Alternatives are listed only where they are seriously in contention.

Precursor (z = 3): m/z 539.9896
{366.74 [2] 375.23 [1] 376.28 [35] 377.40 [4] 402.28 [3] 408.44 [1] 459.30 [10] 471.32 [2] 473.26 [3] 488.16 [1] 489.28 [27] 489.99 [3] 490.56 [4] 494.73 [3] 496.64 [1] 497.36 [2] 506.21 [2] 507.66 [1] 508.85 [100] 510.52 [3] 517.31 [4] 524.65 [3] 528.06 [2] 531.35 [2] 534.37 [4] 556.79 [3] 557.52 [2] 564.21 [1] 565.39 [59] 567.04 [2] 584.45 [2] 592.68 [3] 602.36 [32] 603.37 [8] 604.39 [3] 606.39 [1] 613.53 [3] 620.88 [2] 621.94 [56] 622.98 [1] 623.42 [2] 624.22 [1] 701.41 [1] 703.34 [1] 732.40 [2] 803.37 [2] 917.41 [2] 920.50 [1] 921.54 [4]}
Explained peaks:
| m/z | ion |
|---|---|
| 376.28 | y(1) +K(+229.16) |
| 489.28 | y(2) +L |
| 602.36 | y(3) +L |
| 917.41 | b(7) |
| 459.30 | b(7)²⁺ |
| 508.85 | b(8)²⁺ +V |
| 565.39 | b(9)²⁺ +L |
| 621.94 | b(10)²⁺ +L |
| 584.45 | y(3)-H2O |
| 377.40 | y(1) iso1 |
| 603.37 | y(3) iso1 |
Best hit: (+229.16)-EAC(+57.02)AAANVLLK(+229.16) (99%)
Precursor mass error: +8.9 ppm
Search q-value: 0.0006
Residues whose order the peaks leave open: E1-N7

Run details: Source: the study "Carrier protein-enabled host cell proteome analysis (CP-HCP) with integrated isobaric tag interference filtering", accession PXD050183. The sample comes from Escherichia coli. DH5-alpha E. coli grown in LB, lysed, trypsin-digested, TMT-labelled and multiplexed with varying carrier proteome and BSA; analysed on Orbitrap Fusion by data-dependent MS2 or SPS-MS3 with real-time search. Protease: trypsin. Fragment spectra were generated by CID and measured on Orbitrap Fusion. Fragment masses are of low resolution, good to about 0.5 m/z.